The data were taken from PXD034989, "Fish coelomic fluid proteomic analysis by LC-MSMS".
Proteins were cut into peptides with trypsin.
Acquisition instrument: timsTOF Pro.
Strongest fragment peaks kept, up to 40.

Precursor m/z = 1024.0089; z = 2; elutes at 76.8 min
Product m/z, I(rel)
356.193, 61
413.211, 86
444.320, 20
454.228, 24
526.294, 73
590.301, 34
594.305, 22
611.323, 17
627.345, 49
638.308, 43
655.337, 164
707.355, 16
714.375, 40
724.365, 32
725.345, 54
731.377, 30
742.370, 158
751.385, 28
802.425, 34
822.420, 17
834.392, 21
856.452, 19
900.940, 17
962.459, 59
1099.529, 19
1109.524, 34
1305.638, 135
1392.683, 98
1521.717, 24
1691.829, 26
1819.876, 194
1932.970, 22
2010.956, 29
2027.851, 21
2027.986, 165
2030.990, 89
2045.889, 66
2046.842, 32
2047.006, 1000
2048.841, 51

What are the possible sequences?
NIQGLESPVFC(cam)DNEIALK - confident, 99%

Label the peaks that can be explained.
* 356.193 = b(3)
* 413.211 = b(4)
* 444.320 = y(4)
* 526.294 = b(5)
* 627.345 = a(6)
* 638.308 = b(6)-NH3
* 655.337 = b(6)
* 714.375 = a(7)
* 724.365 = b(7)-H2O
* 725.345 = b(7)-NH3
* 742.370 = b(7)
* 802.425 = y(7)
* 962.459 = y(8)
* 1109.524 = y(9)
* 1305.638 = y(11)
* 1392.683 = y(12)
* 1521.717 = y(13)
* 1691.829 = y(15)
* 1819.876 = y(16)
* 1932.970 = y(17)
* 2047.006 = prec

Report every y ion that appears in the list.
y4, y7, y8, y9, y11, y12, y13, y15, y16 and y17.

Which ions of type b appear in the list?
b3, b4, b5, b6 and b7.

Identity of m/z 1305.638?
m/z 1305.638 is labelled y(11), which refers to the last 11 residues (PVFCDNEIALK), charge 1+.